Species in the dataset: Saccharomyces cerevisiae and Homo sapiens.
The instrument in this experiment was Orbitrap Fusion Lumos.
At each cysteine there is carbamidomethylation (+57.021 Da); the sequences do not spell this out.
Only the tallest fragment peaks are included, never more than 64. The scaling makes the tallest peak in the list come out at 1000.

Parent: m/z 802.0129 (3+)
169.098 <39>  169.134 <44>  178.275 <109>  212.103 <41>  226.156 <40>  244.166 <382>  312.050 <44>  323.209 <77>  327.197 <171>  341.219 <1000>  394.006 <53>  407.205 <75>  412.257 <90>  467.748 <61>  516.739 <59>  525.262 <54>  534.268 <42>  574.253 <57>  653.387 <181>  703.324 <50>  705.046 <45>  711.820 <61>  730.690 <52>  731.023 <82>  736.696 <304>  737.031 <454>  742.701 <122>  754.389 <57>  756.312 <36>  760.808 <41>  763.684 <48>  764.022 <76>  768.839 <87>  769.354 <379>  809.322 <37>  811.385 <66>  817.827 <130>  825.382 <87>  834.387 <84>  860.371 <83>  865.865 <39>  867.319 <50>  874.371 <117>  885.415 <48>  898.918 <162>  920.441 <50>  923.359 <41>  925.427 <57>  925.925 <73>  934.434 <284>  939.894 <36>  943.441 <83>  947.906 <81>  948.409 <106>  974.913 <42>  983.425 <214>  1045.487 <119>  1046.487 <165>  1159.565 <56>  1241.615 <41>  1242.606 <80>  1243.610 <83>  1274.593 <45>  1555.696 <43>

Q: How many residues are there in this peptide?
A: 19 residues long.

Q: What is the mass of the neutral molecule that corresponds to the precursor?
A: The value is 2403.017 Da, the product of (m/z − 1.00728) and 3.

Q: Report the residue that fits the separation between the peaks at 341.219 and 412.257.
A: The gap comes to 71.038. The residue that fits is alanine (A), residue mass 71.037.

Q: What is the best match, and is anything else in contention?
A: KERRT(ph)PS(ph)DDEEDNLFAPPK
Probability correct: 0.99

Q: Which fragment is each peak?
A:
- 341.219: y3
- 244.166: y2
- 769.354: precursor-H3PO4+++
- 983.425: b16-H3PO4++
- 653.387: b5-H3PO4
- 327.197: b5-H3PO4++
- 817.827: b13-H3PO4++
- 874.371: b14-H3PO4++
- 948.409: b15-H3PO4++ M+1
- 412.257: y4
- 947.906: b15-H3PO4++
- 323.209: y3-H2O
- 516.739: b8-H3PO4++
- 574.253: b9-H3PO4++
- 1159.565: y10
- 1274.593: y11
- 1555.696: y14-H3PO4
- 923.359: b14++
- 760.808: b12-H3PO4++
- 226.156: y2-H2O
- 169.098: int AP

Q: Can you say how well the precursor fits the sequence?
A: Computed m/z 802.0121, giving +1.0 ppm error.

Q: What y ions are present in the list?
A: y2, y3, y4, y10 and y11.

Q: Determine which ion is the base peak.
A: mz=341.219; ion=y3; description=the last 3 residues (PPK), charge 1+